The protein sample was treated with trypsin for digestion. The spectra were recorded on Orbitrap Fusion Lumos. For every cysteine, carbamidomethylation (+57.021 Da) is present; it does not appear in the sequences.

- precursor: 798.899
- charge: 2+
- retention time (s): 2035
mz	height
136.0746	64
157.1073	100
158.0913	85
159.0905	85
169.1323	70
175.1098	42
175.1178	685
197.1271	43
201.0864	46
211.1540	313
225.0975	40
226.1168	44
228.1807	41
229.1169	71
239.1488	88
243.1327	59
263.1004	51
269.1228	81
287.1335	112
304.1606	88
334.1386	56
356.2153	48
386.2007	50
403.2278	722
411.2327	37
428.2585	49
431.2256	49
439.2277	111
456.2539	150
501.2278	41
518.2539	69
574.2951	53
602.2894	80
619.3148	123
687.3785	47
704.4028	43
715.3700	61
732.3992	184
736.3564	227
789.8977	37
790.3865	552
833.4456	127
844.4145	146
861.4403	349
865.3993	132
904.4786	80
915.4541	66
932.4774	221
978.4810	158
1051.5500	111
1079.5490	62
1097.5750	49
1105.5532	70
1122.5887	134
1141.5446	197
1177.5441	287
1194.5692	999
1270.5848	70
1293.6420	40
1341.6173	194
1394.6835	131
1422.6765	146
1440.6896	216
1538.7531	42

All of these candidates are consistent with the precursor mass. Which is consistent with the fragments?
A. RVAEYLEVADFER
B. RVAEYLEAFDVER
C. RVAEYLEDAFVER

Answer: B, RVAEYLEAFDVER. b and y ions with a match: 16 for A, 21 for B and 18 for C.

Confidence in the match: 0.99
Ions assigned:
136.0746,imm Y
157.1073,y1-H2O
158.0913,y1-NH3
175.1178,y1
201.0864,int(AE)
228.1807,a2
229.1169,int(VE)
239.1488,b2-NH3
243.1327,int(LE)
263.1004,int(FD)
287.1335,y2-NH3
304.1606,y2
334.1386,int(AFD)
386.2007,y3-NH3
403.2278,y3
428.2585,a4
431.2256,b7²⁺
439.2277,b4-NH3
456.2539,b4
501.2278,y4-NH3
518.2539,y4
602.2894,b5-NH3
619.3148,b5
704.4028,a6
715.3700,b6-NH3
732.3992,b6
736.3564,y6
789.8977,p-H2O²⁺
790.3865,p-NH3²⁺
833.4456,a7
844.4145,b7-NH3
861.4403,b7
865.3993,y7
904.4786,a8
915.4541,b8-NH3
932.4774,b8
978.4810,y8
1051.5500,a9
1079.5490,b9
1141.5446,y9
1177.5441,b10-NH3
1194.5692,b10
1270.5848,y10
1293.6420,b11
1341.6173,y11
1394.6835,a12
1422.6765,b12
1440.6896,y12